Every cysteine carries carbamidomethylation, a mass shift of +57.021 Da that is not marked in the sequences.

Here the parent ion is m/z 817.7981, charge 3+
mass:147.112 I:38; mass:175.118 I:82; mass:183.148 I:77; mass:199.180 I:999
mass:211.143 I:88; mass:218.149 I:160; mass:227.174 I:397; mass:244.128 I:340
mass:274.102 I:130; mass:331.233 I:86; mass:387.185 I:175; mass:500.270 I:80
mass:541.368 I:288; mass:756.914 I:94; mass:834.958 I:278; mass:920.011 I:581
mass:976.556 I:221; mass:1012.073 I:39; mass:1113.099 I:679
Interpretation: LISDALGLGVDRVEQ(deam)TLEPIIAK
Probability: 80%
Peaks accounted for: 147.11 is y1+, 183.15 is PI-CO internal, 199.18 is a2+, 211.14 is PI internal, 218.15 is y2+, 227.17 is b2+, 274.10 is SDA internal, 331.23 is y3+, 387.19 is ISDA internal, 500.27 is b5+, 541.37 is y5+, 756.91 is y13++, 920.01 is y17++, 976.56 is y18++, 1012.07 is y19++, 1113.10 is y21++

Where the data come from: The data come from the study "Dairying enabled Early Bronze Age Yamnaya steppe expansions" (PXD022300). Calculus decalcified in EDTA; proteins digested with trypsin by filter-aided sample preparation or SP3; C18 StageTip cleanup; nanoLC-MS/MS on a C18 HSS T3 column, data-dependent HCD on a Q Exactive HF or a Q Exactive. Sample details: organism: Homo sapiens; material: dental calculus (ancient). Protease for the digest: trypsin. What were the spectra measured on? Q Exactive HF.